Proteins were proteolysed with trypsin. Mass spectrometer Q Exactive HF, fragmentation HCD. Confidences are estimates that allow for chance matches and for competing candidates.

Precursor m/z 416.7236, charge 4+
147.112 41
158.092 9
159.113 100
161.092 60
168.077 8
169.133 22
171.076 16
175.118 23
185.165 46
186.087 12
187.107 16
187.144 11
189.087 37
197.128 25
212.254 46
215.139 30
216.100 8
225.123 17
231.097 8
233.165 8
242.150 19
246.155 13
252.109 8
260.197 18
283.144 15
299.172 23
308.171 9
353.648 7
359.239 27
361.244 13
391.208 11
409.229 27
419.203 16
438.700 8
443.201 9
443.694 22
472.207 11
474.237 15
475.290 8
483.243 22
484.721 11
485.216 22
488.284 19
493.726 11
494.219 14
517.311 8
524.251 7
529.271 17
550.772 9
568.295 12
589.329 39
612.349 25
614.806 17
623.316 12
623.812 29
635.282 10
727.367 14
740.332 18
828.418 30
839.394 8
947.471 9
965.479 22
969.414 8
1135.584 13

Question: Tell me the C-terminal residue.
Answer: Lysine (K).

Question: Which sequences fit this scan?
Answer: TSVIQGIHTDHNTLK (prob. 99%)

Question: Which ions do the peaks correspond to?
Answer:
y1	147.112
a2	161.092
b2-H2O	171.076
b2	189.087
y2	260.197
int IQG	299.172
int GIH	308.171
y3	361.244
y8-H2O²⁺	474.237
y4	475.290
y8²⁺	483.243
y10²⁺	568.295
y5	612.349
y11-H2O²⁺	623.316
y11-NH3²⁺	623.812
y6	727.367
y7	828.418
y8-H2O	947.471
y8	965.479
y10	1135.584

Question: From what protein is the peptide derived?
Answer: Complex III assembly factor LYRM7 (LYRM7, Q5U5X0), residues 68 to 82.